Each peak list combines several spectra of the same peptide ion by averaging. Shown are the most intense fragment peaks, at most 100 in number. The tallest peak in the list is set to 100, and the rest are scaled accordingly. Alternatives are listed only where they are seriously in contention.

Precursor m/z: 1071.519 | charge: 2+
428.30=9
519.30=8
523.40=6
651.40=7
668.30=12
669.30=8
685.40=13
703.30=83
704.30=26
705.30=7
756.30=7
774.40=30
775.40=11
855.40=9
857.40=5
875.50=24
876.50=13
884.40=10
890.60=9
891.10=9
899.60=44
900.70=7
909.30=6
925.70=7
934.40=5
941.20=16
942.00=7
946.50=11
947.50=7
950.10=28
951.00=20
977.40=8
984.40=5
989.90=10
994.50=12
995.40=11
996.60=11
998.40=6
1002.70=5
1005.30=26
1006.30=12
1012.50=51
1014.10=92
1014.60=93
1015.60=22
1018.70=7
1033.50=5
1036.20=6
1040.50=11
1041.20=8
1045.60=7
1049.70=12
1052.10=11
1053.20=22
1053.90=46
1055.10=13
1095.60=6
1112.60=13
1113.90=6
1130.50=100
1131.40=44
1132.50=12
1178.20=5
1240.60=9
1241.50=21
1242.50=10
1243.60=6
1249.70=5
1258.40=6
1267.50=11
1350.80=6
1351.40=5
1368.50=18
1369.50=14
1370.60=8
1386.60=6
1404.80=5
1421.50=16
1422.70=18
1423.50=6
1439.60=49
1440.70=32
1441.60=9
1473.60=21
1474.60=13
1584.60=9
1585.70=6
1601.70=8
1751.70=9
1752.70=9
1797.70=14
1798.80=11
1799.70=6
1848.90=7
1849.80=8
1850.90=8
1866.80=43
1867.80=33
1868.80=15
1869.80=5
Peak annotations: 519.30 y5, 703.30 y7 +PS, 774.40 y8 +A, 875.50 y9 +T, 946.50 y10 +A, 1033.50 y11 +S, 1130.50 y12 +P, 1258.40 y13 +Q, 1386.60 y14 +Q, 1473.60 y15 +S, 1601.70 y16 +Q, 1797.70 y18 +PV, 899.60 y18^2, 950.10 y19^2 +T, 1014.10 y20^2 +K, 884.40 b8, 1012.50 b9 +Q, 1267.50 b12 +PSA, 1368.50 b13 +T, 1439.60 b14 +A, 1751.70 b18, 1866.80 b19 +D, 857.40 y9-H2O, 1240.60 y13-H2O, 1241.50 y13-NH3, 1584.60 y16-NH3, 523.40 b5-H2O, 651.40 b6-H2O, 994.50 b9-H2O, 1249.70 b12-H2O, 1350.80 b13-H2O, 1422.70 b14-NH3, 1848.90 b19-H2O, 984.40 a9, 704.30 y7+i, 775.40 y8+i, 876.50 y9+i, 947.50 y10+i, 1131.40 y12+i, 1242.50 y13-NH3+i, 1369.50 b13+i, 1423.50 b14-NH3+i, 1440.70 b14+i, 1474.60 y15+i, 1585.70 y16-NH3+i, 1752.70 b18+i, 1798.80 y18+i, 1867.80 b19+i
Candidate peptides:
* DKTPVQSQQPSATAPSGADEK - 99%
Chemical formula: C88H144N26O36 | Calculated mass: 2141.0237 Da | Cleavages seen: 16 of 20 | Protein: 26S proteasome non-ATPase regulatory subunit 2 (Psmd2, Q4FZT9) | Location: 7-27 | Species: Rattus norvegicus | Order not shown by the fragments: P4-V5, P15-S16, G17-A18, E20-K21

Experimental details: Source organism: Rattus norvegicus. MS/MS fragmentation: CID. The fragment scans are low resolution (about ±0.5 m/z).